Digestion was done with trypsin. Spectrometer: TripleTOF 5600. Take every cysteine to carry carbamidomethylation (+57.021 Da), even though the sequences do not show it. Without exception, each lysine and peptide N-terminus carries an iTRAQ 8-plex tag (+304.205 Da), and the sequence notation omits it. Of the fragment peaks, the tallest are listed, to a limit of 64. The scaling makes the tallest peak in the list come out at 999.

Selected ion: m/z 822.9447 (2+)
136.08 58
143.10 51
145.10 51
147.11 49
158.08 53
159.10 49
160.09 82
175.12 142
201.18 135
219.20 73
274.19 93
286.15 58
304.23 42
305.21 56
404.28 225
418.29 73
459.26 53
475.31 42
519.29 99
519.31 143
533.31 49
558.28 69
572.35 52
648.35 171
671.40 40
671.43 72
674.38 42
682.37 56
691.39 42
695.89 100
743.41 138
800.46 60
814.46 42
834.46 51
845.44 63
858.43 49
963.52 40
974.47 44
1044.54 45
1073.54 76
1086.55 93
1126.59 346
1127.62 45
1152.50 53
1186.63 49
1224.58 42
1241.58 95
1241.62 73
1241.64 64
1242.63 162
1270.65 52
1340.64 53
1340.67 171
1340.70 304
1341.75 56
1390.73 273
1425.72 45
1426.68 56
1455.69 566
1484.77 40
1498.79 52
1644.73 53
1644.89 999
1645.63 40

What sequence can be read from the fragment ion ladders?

The precursor at m/z 822.9447, charge 2+, has a neutral mass of 1643.875 Da.

y ladder, read from the C-terminal end, beginning with water plus a proton (19.018):
y1 175.12: +156.10 = R
y(n) 572.35: +397.23 = a stretch of undetermined residues
y(n) 671.43: +99.08 = V
y(n) 800.46: +129.03 = E
y(n) 963.52: +163.06 = Y
y(n) 1126.59: +163.07 = Y
y(n) 1241.62: +115.03 = D
Step from the last y ion to MH+: 403.26 = V with the terminal +304.21

The b-ion series, read from the N-terminus, with a start of 1.007 (one proton):
b1 404.28: +403.27 = V with the terminal +304.21
b2 519.31: +115.03 = D
b3 682.37: +163.06 = Y
b4 845.44: +163.07 = Y
b5 974.47: +129.03 = E
b6 1073.54: +99.07 = V
b7 1186.63: +113.09 = L/I

Joining the ladders at b 1186.63 and y 175.12: 284.14 = a gap that may be F + H (this step gives no order)

What the steps support is VDYYEVL<gap 284.14>R; they leave the rest open. Each L may be isoleucine.

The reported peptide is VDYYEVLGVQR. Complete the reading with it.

Gap 284.14 -> GVQ (284.148)
Whole peptide: calculated 1643.883 Da, measured 1643.875.

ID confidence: 99%
Ion assignments: 175.12 (y1), 572.35 (y5), 671.43 (y6), 800.46 (y7), 963.52 (y8), 1126.59 (y9), 1241.62 (y10), 404.28 (b1), 519.31 (b2), 682.37 (b3), 845.44 (b4), 974.47 (b5), 1073.54 (b6), 1186.63 (b7), 286.15 (y2-NH3), 1224.58 (y10-NH3), 1644.89 (p), 136.08 (Imm-Y), 305.21 (intact tag)